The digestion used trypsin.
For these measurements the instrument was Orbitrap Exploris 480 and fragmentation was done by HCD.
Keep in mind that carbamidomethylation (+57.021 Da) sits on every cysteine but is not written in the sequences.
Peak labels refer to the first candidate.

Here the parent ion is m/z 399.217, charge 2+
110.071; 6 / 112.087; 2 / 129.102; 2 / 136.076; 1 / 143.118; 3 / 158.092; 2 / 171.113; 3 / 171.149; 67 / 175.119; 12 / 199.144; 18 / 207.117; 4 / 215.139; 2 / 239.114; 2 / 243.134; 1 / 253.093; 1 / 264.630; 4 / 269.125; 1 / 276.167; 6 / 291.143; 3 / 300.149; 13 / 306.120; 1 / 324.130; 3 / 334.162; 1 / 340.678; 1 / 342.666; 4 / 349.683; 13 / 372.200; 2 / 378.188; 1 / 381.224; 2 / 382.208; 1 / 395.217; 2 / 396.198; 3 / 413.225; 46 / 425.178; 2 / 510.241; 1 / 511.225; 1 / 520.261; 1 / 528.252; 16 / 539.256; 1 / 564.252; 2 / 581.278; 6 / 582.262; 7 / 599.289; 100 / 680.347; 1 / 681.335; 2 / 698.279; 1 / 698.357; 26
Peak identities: 175.119 = y1 +R; 276.167 = y2 +T; 413.225 = y3 +H; 528.252 = y4 +D; 264.630 = y4²⁺; 599.289 = y5 +A; 300.149 = y5²⁺; 698.357 = y6 +V; 349.683 = y6²⁺; 199.144 = b2 +VV; 158.092 = y1-NH3; 395.217 = y3-H2O; 396.198 = y3-NH3; 510.241 = y4-H2O; 511.225 = y4-NH3; 581.278 = y5-H2O; 582.262 = y5-NH3; 291.143 = y5-H2O²⁺; 680.347 = y6-H2O; 681.335 = y6-NH3; 340.678 = y6-H2O²⁺; 171.149 = a2; 143.118 = int VA-CO; 171.113 = int VA; 239.114 = int HT; 253.093 = int DH; 324.130 = int ADH; 425.178 = int ADHT; 110.071 = imm. H; 112.087 = imm. R-NH3
Candidate sequences:
1) VVADHTR, very strong, 99%
Mods: none
Calculated monoisotopic mass: 796.4192 Da
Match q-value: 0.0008
Precursor neutral mass: 796.419 Da
Stretches of unproven order: none